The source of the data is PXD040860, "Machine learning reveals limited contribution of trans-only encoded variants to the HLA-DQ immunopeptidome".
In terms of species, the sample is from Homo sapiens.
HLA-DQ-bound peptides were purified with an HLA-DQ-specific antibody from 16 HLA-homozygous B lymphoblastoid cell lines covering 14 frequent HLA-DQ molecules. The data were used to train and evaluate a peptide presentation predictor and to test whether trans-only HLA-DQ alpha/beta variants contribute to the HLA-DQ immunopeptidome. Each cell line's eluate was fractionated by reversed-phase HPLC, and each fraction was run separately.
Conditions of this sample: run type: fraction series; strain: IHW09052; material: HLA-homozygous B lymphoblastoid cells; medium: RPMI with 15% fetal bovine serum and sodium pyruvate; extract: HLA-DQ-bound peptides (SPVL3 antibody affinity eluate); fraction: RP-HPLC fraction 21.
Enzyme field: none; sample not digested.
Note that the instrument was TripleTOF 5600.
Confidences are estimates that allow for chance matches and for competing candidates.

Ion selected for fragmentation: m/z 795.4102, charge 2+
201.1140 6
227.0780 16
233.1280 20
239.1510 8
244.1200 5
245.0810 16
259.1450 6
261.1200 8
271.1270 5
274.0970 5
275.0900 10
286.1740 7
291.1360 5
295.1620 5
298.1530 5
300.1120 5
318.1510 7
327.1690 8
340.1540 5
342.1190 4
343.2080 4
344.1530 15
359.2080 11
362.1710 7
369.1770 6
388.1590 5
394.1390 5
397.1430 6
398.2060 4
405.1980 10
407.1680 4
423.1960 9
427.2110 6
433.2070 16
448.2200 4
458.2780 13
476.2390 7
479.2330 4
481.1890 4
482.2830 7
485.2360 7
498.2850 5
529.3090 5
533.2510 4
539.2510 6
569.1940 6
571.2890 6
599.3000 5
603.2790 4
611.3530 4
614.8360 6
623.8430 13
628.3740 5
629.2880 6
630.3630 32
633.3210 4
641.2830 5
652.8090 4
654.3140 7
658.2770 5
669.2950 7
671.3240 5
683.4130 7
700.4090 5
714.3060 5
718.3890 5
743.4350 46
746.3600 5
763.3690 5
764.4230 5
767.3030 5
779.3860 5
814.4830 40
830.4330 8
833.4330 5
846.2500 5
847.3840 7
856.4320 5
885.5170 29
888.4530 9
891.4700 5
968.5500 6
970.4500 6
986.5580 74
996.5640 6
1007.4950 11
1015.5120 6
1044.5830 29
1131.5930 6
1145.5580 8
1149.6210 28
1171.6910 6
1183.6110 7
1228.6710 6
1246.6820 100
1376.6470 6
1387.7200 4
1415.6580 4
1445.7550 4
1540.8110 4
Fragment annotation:
  359.2080 y3 +RPS
  458.2780 y4 +V
  529.3090 y5 +A
  630.3630 y6 +T
  743.4350 y7 +L
  814.4830 y8 +A
  885.5170 y9 +A
  986.5580 y10 +T
  1149.6210 y11 +Y
  1246.6820 y12 +P
  623.8430 y12^2
  245.0810 b2 +ED
  847.3840 b8
  1387.7200 b13
  968.5500 y10-H2O
  1228.6710 y12-H2O
  614.8360 y12-H2O^2
  286.1740 ALT internal
  362.1710 PYT internal
  433.2070 PYTA internal
Candidate: EDVPYTAALTAVRPS
Reliability: 99%
Calculated mass: 1588.8097 Da | Bond coverage: 12 of 14 | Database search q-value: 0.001 | Protein match: V-type proton ATPase subunit S1 (ATP6AP1, Q15904) | Protein positions: 213-227 | Precursor neutral mass: 1588.806 Da | Residues whose order the peaks leave open: E1-D2, P14-S15